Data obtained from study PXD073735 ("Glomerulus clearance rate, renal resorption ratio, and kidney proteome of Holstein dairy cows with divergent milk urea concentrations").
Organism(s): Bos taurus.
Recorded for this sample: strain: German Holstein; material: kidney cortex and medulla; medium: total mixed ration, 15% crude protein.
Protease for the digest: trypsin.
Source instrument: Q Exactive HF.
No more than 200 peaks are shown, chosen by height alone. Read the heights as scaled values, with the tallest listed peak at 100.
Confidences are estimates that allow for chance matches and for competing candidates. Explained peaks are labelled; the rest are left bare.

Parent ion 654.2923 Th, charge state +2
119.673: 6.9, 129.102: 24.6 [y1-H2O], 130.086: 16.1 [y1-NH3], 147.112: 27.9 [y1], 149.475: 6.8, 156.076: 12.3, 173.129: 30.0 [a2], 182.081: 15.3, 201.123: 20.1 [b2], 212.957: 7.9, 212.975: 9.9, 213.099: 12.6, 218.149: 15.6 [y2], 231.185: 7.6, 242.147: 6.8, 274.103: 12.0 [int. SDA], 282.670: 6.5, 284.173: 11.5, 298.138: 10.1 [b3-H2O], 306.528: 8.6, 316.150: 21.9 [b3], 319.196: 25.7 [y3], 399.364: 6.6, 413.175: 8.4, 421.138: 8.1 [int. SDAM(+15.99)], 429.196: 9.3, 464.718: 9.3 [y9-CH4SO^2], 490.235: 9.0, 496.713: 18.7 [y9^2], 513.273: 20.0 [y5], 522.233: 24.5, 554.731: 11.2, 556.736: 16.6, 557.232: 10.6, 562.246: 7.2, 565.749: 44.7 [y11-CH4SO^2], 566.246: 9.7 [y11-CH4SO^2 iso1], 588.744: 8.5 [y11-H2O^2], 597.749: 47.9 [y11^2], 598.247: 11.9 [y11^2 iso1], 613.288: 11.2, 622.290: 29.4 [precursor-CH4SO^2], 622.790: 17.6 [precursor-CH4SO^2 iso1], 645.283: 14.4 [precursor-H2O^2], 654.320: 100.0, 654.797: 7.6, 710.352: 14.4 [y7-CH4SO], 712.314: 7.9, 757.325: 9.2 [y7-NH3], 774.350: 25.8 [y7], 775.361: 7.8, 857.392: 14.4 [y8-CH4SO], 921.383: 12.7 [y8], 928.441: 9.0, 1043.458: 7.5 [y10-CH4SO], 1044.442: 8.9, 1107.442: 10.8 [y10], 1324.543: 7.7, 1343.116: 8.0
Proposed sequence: ISDAM(+15.99)NM(+15.99)GHTAK
Certainty: 99%
PTMs: oxidation on M5 and oxidation on M7
Chemical formula: C51H86N16O20S2
Calculated monoisotopic mass: 1306.5646 Da
Precursor mass error: +4.2 ppm
Explained intensity: 58%
Cleavages seen: 9 of 11
From protein: Ubiquinone biosynthesis protein COQ9, mitochondrial (COQ9, Q2NL34)
Taxon: Bos taurus
Neutral mass: 1306.570 Da